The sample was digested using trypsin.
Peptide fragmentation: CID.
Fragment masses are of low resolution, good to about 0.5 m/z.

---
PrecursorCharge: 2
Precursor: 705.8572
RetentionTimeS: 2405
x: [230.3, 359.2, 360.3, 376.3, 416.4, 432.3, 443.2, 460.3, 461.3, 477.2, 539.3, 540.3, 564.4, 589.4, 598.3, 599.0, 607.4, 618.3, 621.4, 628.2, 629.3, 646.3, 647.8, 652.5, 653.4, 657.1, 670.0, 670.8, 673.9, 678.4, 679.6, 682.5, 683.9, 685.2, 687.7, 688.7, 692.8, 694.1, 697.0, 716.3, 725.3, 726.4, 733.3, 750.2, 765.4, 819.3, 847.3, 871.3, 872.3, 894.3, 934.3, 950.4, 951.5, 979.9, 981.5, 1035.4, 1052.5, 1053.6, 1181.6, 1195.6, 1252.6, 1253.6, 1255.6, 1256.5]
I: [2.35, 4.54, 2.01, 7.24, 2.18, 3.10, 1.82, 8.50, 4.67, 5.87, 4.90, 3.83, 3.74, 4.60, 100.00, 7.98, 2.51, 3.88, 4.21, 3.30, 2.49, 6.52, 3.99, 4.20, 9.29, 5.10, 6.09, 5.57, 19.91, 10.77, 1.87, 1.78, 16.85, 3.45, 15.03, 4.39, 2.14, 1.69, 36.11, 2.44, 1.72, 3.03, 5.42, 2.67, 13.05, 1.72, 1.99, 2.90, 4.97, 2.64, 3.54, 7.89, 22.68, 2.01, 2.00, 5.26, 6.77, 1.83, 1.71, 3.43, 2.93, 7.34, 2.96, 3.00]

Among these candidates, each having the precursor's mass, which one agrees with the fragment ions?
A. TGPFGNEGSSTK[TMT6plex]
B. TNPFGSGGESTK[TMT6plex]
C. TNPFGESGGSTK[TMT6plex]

C: TNPFGESGGSTK[TMT6plex]. Looking at matched b and y ions, we get 9 for A, 12 for B and 16 for C.

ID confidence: firm
Annotation:
  598.3 y10(2+)
  697.0 parent-18(2+)
  951.5 y8
  765.4 y6
  678.4 y5
  460.3 b4
  376.3 y1
  646.3 b6
  477.2 y2
  733.3 b7
  1035.4 b11
  359.2 y1-17
  621.4 y4
  618.3 a6
  564.4 y3
  934.3 b10
  1195.6 y10
  628.2 b6-18
  716.3 b7-17
  847.3 b9
  679.6 y5 isotope
  443.2 b4-17